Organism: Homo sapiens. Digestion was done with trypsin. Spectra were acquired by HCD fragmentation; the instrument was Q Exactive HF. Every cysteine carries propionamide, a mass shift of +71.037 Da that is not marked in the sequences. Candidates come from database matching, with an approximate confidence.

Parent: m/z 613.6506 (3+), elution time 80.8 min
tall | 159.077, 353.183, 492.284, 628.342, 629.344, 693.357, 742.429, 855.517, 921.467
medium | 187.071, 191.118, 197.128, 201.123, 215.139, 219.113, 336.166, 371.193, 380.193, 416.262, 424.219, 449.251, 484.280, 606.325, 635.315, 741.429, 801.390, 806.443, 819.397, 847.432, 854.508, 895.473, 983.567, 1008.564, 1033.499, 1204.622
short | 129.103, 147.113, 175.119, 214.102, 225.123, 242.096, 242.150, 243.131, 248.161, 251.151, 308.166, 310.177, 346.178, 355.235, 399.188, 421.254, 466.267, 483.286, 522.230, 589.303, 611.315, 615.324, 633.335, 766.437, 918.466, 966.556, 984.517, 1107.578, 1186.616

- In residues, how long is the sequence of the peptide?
  It contains 17 residues.

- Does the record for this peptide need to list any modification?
  No reportable modification.

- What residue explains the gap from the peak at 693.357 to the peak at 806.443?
  A residue mass of 113.084, that of leucine or isoleucine (L/I), matches the observed gap of 113.086.

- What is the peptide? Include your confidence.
  DAPTHLPSVDLSNPFTK (confidence 0.99)

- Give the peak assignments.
    129.103 y1-H2O
  147.113 y1
  159.077 a2
  187.071 b2
  248.161 y2
  336.166 int. PTH
  346.178 int. PFT
  399.188 int. PSVD
  449.251 int. PTHL
  492.284 y4
  522.230 b5
  589.303 y5-NH3
  606.325 y5
  633.335 int. PTHLPS
  635.315 b6
  693.357 y6
  801.390 b8-H2O
  806.443 y7
  819.397 b8
  918.466 b9
  921.467 y8
  1033.499 b10
  1107.578 y10
  1186.616 y11-H2O
  1204.622 y11

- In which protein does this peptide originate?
  Regulation of nuclear pre-mRNA domain-containing protein 2 (RPRD2, Q5VT52), residues 1230 to 1246.